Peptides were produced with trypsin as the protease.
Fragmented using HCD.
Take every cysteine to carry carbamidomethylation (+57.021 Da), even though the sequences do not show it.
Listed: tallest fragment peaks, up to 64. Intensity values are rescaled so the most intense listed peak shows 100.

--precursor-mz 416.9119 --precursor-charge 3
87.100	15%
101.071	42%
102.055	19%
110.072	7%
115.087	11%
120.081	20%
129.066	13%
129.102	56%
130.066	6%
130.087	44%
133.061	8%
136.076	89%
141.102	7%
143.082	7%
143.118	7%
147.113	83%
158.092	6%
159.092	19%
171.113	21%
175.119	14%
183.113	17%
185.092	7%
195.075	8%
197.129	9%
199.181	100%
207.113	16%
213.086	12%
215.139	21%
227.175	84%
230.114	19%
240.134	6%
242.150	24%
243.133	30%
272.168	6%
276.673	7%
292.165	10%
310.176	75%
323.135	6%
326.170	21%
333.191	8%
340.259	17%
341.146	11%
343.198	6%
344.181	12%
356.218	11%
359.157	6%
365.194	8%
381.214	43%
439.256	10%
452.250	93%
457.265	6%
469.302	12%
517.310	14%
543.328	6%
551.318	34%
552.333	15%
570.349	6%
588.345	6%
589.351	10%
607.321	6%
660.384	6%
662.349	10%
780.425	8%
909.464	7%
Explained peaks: 101.07: imm(Q), 102.06: imm(E), 115.09: AA-CO internal, 129.10: y1-H2O, 130.09: y1-NH3, 136.08: imm(Y), 143.08: AA internal, 143.12: VA-CO internal, 147.11: y1, 171.11: VA internal, 199.18: a2, 215.14: IE-CO internal, 227.18: b2, 230.11: TQ internal, 242.15: VAA internal, 243.13: IE internal, 292.17: y2-H2O, 310.18: y2, 326.17: IET-H2O internal, 340.26: b3, 341.15: ETQ-H2O internal, 344.18: IET internal, 356.22: LIE internal, 359.16: ETQ internal, 381.21: y3, 452.25: y4, 457.27: LIET internal, 469.30: b4, 551.32: y5, 570.35: b5, 662.35: y6-NH3, 780.43: y7, 909.46: y8
Leading candidate: LLIETQVAAYK
Conf.: very strong, 99%
PTMs: none
Explained intensity: 77%
Bonds covered: 9 of 10
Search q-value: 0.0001
Observed mass: 1247.714 Da